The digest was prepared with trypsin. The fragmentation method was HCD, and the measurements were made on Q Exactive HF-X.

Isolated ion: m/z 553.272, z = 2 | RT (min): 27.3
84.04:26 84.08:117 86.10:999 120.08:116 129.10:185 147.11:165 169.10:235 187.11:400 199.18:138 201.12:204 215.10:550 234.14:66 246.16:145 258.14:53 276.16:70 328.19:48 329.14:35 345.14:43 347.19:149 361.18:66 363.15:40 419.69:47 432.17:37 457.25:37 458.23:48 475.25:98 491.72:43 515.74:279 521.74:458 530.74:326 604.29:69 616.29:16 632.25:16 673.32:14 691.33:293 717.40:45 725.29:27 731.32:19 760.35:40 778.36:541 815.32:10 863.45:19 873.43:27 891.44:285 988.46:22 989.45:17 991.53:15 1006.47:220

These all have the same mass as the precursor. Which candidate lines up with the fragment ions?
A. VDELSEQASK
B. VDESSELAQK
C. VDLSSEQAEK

C.

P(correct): 99%
Matched peaks: Imm-L/I = 86.10 | b2 = 215.10 | y7 = 778.36 | a2 = 187.11 | y6 = 691.33 | y8 = 891.44 | y9 = 1006.47 | int(LS) = 201.12 | y1-18 = 129.10 | y1 = 147.11 | y3 = 347.19 | Imm-K-17 = 84.08 | y4 = 475.25 | y2 = 276.16 | y5 = 604.29 | y2-18 = 258.14 | b3 = 328.19 | y4-17 = 458.23 | int(SEQ) = 345.14 | y7-18 = 760.35 | int(SSEQ) = 432.17 | int(EQA) = 329.14 | y8-18 = 873.43 | Imm-E-18 = 84.04 | y9-18 = 988.46 | y9-17 = 989.45 | y6-18 = 673.32